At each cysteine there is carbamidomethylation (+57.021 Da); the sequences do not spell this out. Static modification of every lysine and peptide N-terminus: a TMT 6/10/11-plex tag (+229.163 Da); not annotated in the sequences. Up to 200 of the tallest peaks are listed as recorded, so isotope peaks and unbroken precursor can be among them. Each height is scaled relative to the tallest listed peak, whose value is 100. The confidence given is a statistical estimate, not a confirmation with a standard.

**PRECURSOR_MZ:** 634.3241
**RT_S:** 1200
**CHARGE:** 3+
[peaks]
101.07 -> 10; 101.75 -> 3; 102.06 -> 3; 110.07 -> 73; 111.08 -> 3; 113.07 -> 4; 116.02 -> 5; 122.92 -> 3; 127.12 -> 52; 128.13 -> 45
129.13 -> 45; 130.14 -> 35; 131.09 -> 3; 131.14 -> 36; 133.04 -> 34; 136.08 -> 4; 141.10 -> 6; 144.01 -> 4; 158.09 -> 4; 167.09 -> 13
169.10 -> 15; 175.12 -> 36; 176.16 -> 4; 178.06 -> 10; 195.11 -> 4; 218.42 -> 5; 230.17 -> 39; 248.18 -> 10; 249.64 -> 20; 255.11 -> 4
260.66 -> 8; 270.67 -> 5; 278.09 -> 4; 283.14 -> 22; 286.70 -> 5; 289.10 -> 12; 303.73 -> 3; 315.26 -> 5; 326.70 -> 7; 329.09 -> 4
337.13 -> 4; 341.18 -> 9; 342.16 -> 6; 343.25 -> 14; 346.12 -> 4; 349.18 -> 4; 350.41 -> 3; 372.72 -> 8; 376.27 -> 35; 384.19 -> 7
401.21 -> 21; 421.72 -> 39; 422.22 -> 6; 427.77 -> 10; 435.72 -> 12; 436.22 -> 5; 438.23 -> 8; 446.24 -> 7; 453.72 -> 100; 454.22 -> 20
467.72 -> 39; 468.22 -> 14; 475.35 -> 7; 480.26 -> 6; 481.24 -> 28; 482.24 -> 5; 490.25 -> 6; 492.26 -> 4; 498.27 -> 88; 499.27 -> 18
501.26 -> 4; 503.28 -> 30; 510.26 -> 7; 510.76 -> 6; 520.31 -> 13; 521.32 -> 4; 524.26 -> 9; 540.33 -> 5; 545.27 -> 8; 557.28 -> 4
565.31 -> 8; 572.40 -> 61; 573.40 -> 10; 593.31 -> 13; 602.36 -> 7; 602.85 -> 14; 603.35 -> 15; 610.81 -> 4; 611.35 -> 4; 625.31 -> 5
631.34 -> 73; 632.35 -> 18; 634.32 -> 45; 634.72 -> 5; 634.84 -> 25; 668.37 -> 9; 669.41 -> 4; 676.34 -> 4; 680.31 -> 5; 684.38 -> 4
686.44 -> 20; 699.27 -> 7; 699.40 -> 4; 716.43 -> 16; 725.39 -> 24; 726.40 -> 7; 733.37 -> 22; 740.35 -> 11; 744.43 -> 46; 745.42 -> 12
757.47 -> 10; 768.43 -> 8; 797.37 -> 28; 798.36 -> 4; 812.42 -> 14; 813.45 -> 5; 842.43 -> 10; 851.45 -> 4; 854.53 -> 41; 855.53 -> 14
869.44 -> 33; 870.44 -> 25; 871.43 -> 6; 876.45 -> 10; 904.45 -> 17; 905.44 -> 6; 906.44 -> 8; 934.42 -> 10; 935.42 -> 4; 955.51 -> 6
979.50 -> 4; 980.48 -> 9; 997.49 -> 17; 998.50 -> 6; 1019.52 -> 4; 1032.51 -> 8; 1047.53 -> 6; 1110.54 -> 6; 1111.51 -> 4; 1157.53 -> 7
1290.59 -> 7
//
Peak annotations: {"175.12": "y1", "401.21": "y3", "498.27": "y4", "249.64": "y4(2+)", "611.35": "y5", "668.37": "y6", "725.39": "y7", "812.42": "y8", "869.44": "y9", "1157.53": "y11", "343.25": "b1", "503.28": "b2", "631.34": "b3", "744.43": "b4", "904.45": "b5", "1032.51": "b6", "158.09": "y1-NH3", "384.19": "y3-NH3", "480.26": "y4-H2O", "481.24": "y4-NH3", "979.50": "y10-H2O", "980.48": "y10-NH3", "490.25": "y10-H2O(2+)", "315.26": "a1", "603.35": "a3", "716.43": "a4", "634.32": "p(3+)", "346.12": "internal CQG", "101.07": "imm. Q", "102.06": "imm. E", "133.04": "imm. C(cam)", "230.17": "tag ion", "127.12": "reporter ion", "128.13": "reporter ion", "129.13": "reporter ion", "130.14": "reporter ion", "131.14": "reporter ion", "482.24": "y4-NH3 iso1", "499.27": "y4 iso1", "632.35": "b3 iso1", "726.40": "y7 iso1", "745.42": "b4 iso1"}
Candidate peptides:
* LCQLCQGSGGIPPER, 0.99
Modified residues: only the fixed ones
Formula: C76[13C]4H134N23[15N]O25S2
Mass error: +0.4 ppm
Bond coverage: 13 of 14
Protein match: Ovotransferrin (TF, A0A8V0ZZF1)

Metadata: Sample: Gallus gallus. Sample details: strain: specific-pathogen-free chicken; material: bursa of Fabricius; fraction: 5. Digest: trypsin. The spectra come from Q Exactive Plus, and fragmentation was by HCD.